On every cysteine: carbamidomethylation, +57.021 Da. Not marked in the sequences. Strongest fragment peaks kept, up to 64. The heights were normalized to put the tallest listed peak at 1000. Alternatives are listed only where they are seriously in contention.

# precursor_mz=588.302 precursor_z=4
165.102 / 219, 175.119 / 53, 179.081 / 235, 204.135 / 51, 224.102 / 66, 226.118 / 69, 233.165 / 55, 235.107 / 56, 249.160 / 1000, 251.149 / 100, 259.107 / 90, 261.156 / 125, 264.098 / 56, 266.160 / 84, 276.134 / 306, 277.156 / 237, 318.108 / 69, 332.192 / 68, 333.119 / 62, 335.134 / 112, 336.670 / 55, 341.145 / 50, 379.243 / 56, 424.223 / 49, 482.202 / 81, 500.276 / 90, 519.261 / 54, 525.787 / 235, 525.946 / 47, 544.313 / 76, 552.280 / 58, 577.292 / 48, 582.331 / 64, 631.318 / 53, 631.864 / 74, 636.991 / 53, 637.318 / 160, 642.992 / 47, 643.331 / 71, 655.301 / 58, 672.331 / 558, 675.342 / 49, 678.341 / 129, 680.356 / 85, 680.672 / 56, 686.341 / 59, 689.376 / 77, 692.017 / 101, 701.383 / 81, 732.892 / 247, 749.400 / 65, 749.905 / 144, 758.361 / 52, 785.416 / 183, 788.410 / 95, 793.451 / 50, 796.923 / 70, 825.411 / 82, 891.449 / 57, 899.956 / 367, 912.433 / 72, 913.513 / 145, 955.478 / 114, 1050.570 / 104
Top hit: no reliable match

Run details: The biological material was derived from Nematostella vectensis. The digesting enzyme was trypsin. The measurements used Q Exactive as the mass spectrometer and HCD for fragmentation.